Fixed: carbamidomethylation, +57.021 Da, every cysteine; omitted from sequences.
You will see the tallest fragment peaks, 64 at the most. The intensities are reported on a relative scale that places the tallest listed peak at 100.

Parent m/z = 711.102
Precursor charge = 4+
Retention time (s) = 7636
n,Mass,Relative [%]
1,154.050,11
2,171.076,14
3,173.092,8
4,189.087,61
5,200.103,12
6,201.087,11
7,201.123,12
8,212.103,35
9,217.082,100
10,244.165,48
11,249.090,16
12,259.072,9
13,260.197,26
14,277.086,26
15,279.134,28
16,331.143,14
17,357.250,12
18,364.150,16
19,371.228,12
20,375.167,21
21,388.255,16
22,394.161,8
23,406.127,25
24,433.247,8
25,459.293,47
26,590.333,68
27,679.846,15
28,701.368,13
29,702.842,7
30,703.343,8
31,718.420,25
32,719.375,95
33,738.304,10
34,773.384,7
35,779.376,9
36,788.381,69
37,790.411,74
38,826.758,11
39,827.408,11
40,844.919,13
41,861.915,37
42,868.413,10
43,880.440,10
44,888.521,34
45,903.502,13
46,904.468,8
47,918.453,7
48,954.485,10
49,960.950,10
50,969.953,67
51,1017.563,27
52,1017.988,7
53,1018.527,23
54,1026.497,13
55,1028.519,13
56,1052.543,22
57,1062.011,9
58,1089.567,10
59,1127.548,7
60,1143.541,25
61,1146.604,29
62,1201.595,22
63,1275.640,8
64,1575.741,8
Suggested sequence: SEFPNYPVHLHTQTTADLAEMAQLK
Confidence: secure, 99%
Mods: none
Elemental formula: C126H193N33O40S
Intensity explained: 59%
Bonds covered: 13 of 24
Protein match: Oxaloacetate decarboxylase alpha chain (oadA, O67544)
Precursor neutral mass: 2840.379 Da
Stretches of unproven order: S1-E2, P4-Y6, P7-V8, H9-T15, L24-K25
Annotated peaks:
173.092  TA internal
189.087  a(2)
200.103  AQ internal
201.087  AE internal
212.103  PN internal
217.082  b(2)
260.197  y(2)
331.143  MAQ internal
364.150  b(3)
371.228  y(3)-NH3
375.167  PNY internal
388.255  y(3)
459.293  y(4)
590.333  y(5)
701.368  y(6)-H2O
702.842  b(12)-H2O++
703.343  b(12)-H2O++ iso1
719.375  y(6)
738.304  b(6)
773.384  y(7)-NH3
790.411  y(7)
826.758  y(22)+++
868.413  b(15)-NH3++
903.502  y(8)
954.485  y(17)++
960.950  b(17)-H2O++
969.953  b(17)++
1017.988  b(18)-NH3++
1018.527  y(9)
1026.497  b(18)++
1052.543  y(19)++
1062.011  b(19)++
1089.567  y(10)

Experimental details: The sample was prepared from Aquifex aeolicus. Sample conditions: strain: VF5; material: cells; medium: SME mineral medium with thiosulfate under H2/CO2; time: late exponential phase; extract: total protein extract (5% SDS), S-Trap digestion. Proteins were digested with trypsin. The instrument in this experiment was Q Exactive; ions were fragmented by HCD.